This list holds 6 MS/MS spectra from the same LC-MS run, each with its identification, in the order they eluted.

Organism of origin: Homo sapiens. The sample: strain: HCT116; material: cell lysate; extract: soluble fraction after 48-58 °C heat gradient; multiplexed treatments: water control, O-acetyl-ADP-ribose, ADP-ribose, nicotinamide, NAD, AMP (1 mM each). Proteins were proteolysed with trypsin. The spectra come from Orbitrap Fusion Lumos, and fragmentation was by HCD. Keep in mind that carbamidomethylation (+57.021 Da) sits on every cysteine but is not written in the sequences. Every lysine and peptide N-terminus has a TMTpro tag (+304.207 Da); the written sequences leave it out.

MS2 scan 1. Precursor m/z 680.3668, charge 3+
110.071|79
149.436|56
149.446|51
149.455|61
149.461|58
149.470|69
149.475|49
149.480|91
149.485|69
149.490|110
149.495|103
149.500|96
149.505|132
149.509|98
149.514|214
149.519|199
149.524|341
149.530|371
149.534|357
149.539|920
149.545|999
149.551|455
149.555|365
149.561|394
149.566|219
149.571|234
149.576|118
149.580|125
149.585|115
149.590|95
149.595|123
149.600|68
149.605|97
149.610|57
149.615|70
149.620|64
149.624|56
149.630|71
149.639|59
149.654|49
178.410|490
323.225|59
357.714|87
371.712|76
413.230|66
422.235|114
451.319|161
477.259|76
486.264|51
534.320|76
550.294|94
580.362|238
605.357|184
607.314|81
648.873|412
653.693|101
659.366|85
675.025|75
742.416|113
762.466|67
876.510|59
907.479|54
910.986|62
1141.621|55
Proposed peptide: TQAHTQQNM[Oxidation]VEK (prob. 90%)
Theoretical neutral mass: 2038.0763 Da
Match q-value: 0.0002
Taxon: Homo sapiens
Peak identities: imm H 110.07 | b4^2 371.71 | b5-H2O^2 413.23 | b5^2 422.24 | y1 451.32 | b6-H2O^2 477.26 | b6^2 486.26 | b2 534.32 | b7^2 550.29 | y2 580.36 | b3 605.36 | b8^2 607.31 | b4 742.42 | y4-CH4SO 762.47 | y5-CH4SO 876.51

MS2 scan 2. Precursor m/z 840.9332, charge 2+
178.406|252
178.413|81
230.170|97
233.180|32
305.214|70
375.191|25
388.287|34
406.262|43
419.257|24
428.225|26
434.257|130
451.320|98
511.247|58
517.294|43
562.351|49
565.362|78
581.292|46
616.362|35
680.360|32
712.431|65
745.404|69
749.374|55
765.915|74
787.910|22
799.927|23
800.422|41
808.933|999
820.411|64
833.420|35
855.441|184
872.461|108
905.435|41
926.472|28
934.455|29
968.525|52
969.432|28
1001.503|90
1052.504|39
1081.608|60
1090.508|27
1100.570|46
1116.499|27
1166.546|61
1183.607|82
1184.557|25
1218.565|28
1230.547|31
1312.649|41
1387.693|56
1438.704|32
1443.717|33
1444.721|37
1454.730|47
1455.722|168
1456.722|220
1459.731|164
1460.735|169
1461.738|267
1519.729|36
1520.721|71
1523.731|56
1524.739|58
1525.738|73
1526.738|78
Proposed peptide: EM[Oxidation]VECFNK (prob. 99%)
Theoretical neutral mass: 1679.8508 Da
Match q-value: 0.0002
Taxon: Homo sapiens
Peak identities: intact tag 305.21 | a1 406.26 | y4-NH3^2 428.23 | b1 434.26 | y1 451.32 | b2-CH4SO 517.29 | y2 565.36 | b2 581.29 | b3-CH4SO 616.36 | b3 680.36 | y3 712.43 | b4-CH4SO 745.40 | p-CH4SO^2 808.93 | y4-NH3 855.44 | y4 872.46 | b5-CH4SO 905.44 | b5 969.43 | y5 1001.50 | b6-CH4SO 1052.50 | y6 1100.57 | b6 1116.50 | b7-CH4SO 1166.55 | y7-CH4SO 1183.61 | b7 1230.55

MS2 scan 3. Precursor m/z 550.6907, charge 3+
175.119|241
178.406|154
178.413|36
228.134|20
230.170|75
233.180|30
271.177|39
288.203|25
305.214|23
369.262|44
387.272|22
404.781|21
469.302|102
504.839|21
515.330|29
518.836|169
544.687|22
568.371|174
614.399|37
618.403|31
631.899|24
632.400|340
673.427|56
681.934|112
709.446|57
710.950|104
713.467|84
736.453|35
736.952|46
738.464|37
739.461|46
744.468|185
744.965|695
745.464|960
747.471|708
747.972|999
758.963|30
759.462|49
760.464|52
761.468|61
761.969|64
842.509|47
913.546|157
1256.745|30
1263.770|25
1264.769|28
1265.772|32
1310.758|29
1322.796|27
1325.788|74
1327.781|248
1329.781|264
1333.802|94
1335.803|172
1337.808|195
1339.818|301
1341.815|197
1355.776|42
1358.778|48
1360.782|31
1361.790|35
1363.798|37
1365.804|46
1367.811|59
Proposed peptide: KAEVVQVIR (prob. 99%)
Theoretical neutral mass: 1649.0485 Da
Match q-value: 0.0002
Taxon: Homo sapiens
Peak identities: y1 175.12 | y2-NH3 271.18 | y2 288.20 | intact tag 305.21 | b1^2 369.26 | y3 387.27 | b2^2 404.78 | b3^2 469.30 | y4 515.33 | b4^2 518.84 | p-H2O^3 544.69 | b5^2 568.37 | y5 614.40 | b6^2 632.40 | b7-NH3^2 673.43 | b7^2 681.93 | y6 713.47 | y7 842.51 | y8 913.55

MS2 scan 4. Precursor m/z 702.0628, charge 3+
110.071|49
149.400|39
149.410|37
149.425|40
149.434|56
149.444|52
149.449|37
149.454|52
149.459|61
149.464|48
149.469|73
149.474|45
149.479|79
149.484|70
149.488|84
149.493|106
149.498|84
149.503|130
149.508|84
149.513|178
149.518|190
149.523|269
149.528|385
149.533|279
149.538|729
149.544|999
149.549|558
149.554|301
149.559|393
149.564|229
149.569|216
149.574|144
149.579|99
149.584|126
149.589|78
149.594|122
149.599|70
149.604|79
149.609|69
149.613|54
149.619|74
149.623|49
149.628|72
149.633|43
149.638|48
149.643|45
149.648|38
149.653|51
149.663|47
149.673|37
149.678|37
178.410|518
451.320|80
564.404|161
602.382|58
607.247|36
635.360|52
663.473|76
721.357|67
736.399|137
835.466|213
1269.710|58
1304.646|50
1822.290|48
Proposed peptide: CSLAVPQDEHVIK (prob. 90%)
Theoretical neutral mass: 2103.1644 Da
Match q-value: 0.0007
Taxon: Homo sapiens
Peak identities: imm H 110.07 | y1 451.32 | y2 564.40 | y8^2 635.36 | y3 663.47 | b10^2 721.36 | b4 736.40 | b5 835.47 | y8 1269.71 | b9 1304.65

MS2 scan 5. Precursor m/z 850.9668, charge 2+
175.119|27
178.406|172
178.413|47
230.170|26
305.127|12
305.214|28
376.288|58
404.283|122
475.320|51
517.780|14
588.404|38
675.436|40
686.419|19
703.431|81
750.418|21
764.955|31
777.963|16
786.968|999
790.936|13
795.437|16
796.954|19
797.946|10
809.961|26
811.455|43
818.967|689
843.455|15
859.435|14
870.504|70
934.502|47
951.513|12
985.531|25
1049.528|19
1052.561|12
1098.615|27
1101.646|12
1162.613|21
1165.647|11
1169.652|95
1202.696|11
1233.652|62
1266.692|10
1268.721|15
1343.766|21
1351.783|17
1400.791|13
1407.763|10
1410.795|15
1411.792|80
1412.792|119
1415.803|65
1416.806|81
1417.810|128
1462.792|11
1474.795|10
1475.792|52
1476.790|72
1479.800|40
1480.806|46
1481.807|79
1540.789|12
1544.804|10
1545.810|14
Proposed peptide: VALDM[Oxidation]TTLTIM[Oxidation]R (prob. 90%)
Theoretical neutral mass: 1699.9173 Da
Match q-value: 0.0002
Taxon: Homo sapiens
Peak identities: y1 175.12 | y2-NH3 305.13 | intact tag 305.21 | a1 376.29 | b1 404.28 | b2 475.32 | b3 588.40 | a4 675.44 | y6-CH4SO 686.42 | b4 703.43 | y6 750.42 | p-CH4SO^2 818.97 | y8-CH4SO 934.50 | b6 951.51 | y9-CH4SO 1049.53 | b7 1052.56 | b8-CH4SO 1101.65 | y10-CH4SO 1162.61 | b8 1165.65 | b9-CH4SO 1202.70 | y11-CH4SO 1233.65 | b9 1266.69

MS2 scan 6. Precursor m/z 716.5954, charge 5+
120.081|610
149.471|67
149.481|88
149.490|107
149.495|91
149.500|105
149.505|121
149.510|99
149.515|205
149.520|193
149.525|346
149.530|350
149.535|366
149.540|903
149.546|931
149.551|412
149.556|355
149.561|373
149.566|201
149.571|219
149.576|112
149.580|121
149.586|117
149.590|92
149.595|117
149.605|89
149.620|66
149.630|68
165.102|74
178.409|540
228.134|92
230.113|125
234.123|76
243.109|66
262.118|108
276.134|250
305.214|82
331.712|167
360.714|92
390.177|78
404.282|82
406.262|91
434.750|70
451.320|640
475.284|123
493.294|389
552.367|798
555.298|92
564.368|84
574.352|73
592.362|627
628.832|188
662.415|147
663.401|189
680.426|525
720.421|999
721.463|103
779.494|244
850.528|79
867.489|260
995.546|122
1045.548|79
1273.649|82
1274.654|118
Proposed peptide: TSVQFQNFSPTVVHPGDLQTQLAVQTK (prob. 90%)
Theoretical neutral mass: 3577.9390 Da
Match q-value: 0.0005
Taxon: Homo sapiens
Peak identities: imm F 120.08 | int. VQ 228.13 | int. QT 230.11 | int. NF-CO 234.12 | int. QN 243.11 | int. NF 262.12 | int. QF 276.13 | intact tag 305.21 | y3-H2O^2 331.71 | int. FQN 390.18 | b1 406.26 | y1 451.32 | b2-H2O 475.28 | b2 493.29 | y2 552.37 | a3 564.37 | b3-H2O 574.35 | b3 592.36 | y3-H2O 662.42 | y3-NH3 663.40 | y3 680.43 | b4 720.42 | y4 779.49 | y5 850.53 | b5 867.49 | b6 995.55